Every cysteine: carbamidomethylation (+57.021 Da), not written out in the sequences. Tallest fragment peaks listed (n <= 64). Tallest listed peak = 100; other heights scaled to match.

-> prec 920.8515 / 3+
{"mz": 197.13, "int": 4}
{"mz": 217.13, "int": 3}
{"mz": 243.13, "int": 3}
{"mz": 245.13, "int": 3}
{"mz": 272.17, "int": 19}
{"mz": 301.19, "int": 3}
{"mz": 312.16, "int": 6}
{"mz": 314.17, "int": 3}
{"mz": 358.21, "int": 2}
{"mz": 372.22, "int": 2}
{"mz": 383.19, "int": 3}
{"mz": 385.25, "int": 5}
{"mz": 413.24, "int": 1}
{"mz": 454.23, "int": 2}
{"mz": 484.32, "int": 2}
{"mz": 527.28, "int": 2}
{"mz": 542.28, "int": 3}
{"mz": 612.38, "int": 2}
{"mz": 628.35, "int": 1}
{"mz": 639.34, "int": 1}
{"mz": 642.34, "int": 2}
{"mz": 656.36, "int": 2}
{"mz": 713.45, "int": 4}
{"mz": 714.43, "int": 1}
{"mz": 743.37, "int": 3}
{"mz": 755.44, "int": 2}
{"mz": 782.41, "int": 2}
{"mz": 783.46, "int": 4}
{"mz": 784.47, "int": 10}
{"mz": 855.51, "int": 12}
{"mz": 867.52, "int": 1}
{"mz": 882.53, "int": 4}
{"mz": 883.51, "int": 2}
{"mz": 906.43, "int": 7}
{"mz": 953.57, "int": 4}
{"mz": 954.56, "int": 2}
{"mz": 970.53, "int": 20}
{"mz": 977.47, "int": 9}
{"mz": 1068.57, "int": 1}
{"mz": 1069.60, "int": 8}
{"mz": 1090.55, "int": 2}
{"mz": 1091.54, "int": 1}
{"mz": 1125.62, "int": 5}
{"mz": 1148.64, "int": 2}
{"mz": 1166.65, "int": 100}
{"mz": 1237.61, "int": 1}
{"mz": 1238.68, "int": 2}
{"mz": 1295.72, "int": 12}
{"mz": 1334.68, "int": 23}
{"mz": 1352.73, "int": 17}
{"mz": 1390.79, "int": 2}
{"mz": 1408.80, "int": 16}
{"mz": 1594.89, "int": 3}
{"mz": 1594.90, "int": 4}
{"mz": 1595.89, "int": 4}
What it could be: {"ALEVEKLVAGDLGLWPVDAATQVIPR": "99%"}
Modified residues: none; Elemental formula: C126H206N32O37; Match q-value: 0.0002; Organism: Nitrososphaera viennensis; Observed mass: 2759.533 Da
Interpreted peaks: int PV = 197.13; int LE = 243.13; y2 = 272.17; int PVD = 312.16; b3 = 314.17; int PVDA = 383.19; y3 = 385.25; b4 = 413.24; int PVDAA = 454.23; y4 = 484.32; b5 = 542.28; y5 = 612.38; b7 = 783.46; y7 = 784.47; y8 = 855.51; b8 = 882.53; b9 = 953.57; y9 = 970.53; y10 = 1069.60; b11 = 1125.62; y11-H2O = 1148.64; y11 = 1166.65; b13 = 1295.72; y12 = 1352.73; b14-H2O = 1390.79; b14 = 1408.80; b15 = 1594.89; b15+i = 1595.89

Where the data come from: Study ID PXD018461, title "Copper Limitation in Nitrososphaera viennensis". The sample derives from Nitrososphaera viennensis EN76. The sample: strain: EN76; material: cells; treatment: copper limitation (TETA chelator); time: 13 days; extract: TRIzol protein extract. The proteins had been digested by trypsin. Run on Q Exactive Plus. Fragment peaks have been charge-reduced to 1+ wherever their charge could be determined.